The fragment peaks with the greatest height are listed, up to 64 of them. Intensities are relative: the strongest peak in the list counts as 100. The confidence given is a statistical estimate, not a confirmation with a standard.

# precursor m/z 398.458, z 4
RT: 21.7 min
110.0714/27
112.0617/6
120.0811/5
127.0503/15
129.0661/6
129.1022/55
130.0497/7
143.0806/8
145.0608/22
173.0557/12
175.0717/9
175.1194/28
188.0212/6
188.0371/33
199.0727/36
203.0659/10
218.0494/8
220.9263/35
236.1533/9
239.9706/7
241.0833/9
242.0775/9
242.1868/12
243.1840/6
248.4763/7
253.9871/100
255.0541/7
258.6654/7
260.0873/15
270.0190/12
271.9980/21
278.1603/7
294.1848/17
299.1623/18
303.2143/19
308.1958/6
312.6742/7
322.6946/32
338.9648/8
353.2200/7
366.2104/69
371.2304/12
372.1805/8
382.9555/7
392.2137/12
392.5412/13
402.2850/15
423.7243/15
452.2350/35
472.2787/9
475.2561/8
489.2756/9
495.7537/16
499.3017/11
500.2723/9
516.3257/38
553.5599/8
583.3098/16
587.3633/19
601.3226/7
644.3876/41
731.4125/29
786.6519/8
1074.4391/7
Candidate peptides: {"KLEETSGDSGANVKR": "99%"}
Modifications: none
Chemical formula: C64H111N21O26
Monoisotopic mass: 1589.8009 Da
Measured neutral mass: 1589.803 Da
Stretches of unproven order: K1-L2
Fragment ions:
110.0714/27 "?"
112.0617/6 "?"
120.0811/5 "?"
127.0503/15 "SG-H2O internal"
129.0661/6 "GA internal"
129.1022/55 "?"
130.0497/7 "?"
143.0806/8 "?"
145.0608/22 "SG internal"
173.0557/12 "GD internal"
175.0717/9 "DS-CO internal"
175.1194/28 "y1"
188.0212/6 "?"
188.0371/33 "?"
199.0727/36 "?"
203.0659/10 "DS internal"
218.0494/8 "?"
220.9263/35 "?"
236.1533/9 "?"
239.9706/7 "?"
241.0833/9 "?"
242.0775/9 "SGD-H2O internal"
242.1868/12 "b2"
243.1840/6 "?"
248.4763/7 "?"
253.9871/100 "?"
255.0541/7 "?"
258.6654/7 "y4++"
260.0873/15 "SGD internal"
270.0190/12 "?"
271.9980/21 "?"
278.1603/7 "?"
294.1848/17 "y5++"
299.1623/18 "?"
303.2143/19 "y2"
308.1958/6 "?"
312.6742/7 "?"
322.6946/32 "y6++"
338.9648/8 "?"
353.2200/7 "b3-H2O"
366.2104/69 "y7++"
371.2304/12 "b3"
372.1805/8 "?"
382.9555/7 "?"
392.2137/12 "?"
392.5412/13 "?"
402.2850/15 "y3"
423.7243/15 "y8++"
452.2350/35 "y9++"
472.2787/9 "a4"
475.2561/8 "?"
489.2756/9 "?"
495.7537/16 "y10++"
499.3017/11 "y4-NH3"
500.2723/9 "b4"
516.3257/38 "y4"
553.5599/8 "?"
583.3098/16 "b5-H2O"
587.3633/19 "y5"
601.3226/7 "b5"
644.3876/41 "y6"
731.4125/29 "y7"
786.6519/8 "?"
1074.4391/7 "?"

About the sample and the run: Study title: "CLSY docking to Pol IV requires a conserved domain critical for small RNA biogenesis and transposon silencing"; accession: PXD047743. Sampled organism(s): Arabidopsis thaliana. Sample details: material: flowers, immunoprecipitated. Protease used: trypsin. What were the spectra measured on? Q Exactive.